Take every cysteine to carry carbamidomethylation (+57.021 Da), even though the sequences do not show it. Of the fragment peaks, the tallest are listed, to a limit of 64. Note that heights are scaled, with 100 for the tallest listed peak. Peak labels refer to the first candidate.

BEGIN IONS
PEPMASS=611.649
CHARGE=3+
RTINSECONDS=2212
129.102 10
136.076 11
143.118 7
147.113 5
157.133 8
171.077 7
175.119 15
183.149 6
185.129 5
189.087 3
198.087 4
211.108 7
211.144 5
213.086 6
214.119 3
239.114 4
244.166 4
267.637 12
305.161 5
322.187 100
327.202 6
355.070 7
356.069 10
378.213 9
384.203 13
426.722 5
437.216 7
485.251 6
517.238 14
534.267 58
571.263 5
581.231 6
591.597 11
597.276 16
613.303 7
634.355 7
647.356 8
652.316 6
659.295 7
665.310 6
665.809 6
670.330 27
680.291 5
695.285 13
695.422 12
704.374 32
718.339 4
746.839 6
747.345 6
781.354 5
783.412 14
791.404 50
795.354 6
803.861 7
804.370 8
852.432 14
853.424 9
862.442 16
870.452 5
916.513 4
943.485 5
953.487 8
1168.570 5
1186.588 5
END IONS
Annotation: 175.119 [y(1) +R]; 322.187 [y(2) +F]; 437.216 [y(3) +D]; 534.267 [y(4) +P]; 267.637 [y(4)(2+)]; 647.356 [y(5) +I]; 704.374 [y(6) +G]; 791.404 [y(7) +S]; 862.442 [y(8) +A]; 384.203 [b(3) +VFH]; 485.251 [b(4) +T]; 613.303 [b(6) +GA]; 670.330 [b(7) +G]; 783.412 [b(8) +I]; 870.452 [b(9) +S]; 1186.588 [b(13)]; 305.161 [y(2)-NH3]; 517.238 [y(4)-NH3]; 652.316 [b(7)-H2O]; 852.432 [b(9)-H2O]; 426.722 [b(9)-H2O(2+)]; 953.487 [b(10)-H2O]; 1168.570 [b(13)-H2O]; 171.077 [internal ST-H2O]; 183.149 [internal IP-CO]; 189.087 [internal ST]; 211.144 [internal IP]; 213.086 [internal PD]; 239.114 [internal HT]
Candidate: VFHTGAGISTASGIPDFR, probability 99%
Modified residues: none | Calculated mass: 1831.9217 Da | Explained intensity: 65% | Cleavages seen: 14 of 17 | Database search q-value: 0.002 | Protein match: NAD-dependent protein deacylase sirtuin-6 (SIRT6, Q8N6T7) | Taxon: Homo sapiens | Neutral mass: 1831.925 Da

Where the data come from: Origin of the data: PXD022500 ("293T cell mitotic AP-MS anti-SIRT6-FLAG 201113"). Species of origin: Homo sapiens. The study asks how SIRT6 and the anaphase-promoting complex (APC/C) regulate each other during mitosis. HEK293T cells stably expressing FLAG-tagged SIRT6 or an empty vector were arrested in mitosis with paclitaxel, and anti-FLAG immunoprecipitates were analysed by affinity purification mass spectrometry to find SIRT6 interaction partners. Protein digestion was performed with trypsin. Mass spectrometer: Q Exactive HF. Fragmentation method: HCD.